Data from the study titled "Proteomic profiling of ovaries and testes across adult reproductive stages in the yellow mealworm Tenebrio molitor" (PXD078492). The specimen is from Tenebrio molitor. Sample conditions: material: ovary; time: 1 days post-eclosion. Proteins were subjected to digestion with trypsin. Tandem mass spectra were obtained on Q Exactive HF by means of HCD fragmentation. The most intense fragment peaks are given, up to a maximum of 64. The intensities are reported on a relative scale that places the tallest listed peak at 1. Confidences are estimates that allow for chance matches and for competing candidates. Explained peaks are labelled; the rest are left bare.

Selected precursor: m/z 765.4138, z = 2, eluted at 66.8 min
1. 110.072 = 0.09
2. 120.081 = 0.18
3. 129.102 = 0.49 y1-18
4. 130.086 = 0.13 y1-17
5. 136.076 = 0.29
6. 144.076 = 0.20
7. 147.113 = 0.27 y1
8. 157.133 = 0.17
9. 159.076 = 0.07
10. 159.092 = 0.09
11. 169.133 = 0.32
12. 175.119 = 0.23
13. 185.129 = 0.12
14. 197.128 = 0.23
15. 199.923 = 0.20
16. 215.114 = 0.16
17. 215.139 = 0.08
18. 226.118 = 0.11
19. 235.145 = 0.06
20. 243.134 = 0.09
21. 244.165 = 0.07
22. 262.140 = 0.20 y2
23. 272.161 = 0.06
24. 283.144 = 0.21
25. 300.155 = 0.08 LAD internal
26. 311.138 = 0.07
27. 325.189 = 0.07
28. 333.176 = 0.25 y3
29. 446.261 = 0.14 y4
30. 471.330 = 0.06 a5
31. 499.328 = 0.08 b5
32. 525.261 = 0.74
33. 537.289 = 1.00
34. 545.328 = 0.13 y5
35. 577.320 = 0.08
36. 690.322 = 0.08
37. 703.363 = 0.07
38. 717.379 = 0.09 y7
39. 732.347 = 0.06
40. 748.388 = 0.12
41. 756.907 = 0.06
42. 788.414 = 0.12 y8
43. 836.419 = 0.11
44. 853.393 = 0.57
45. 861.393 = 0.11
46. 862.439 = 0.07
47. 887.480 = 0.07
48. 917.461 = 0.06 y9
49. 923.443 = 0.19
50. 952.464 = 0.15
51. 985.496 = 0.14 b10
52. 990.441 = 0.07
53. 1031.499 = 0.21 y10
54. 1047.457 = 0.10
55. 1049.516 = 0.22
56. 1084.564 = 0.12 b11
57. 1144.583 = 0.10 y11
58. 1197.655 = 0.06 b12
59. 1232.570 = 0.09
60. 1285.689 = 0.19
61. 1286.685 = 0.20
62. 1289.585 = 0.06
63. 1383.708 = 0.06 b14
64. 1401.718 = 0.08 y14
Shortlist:
- KSGLINEAGDVLADK | 99%
Mods: none | Molecular formula: C65H112N18O24 | Monoisotopic mass: 1528.8097 Da | Species: Tenebrio molitor | Neutral mass: 1528.813 Da | Order not shown by the fragments: S2-L4, G9-D10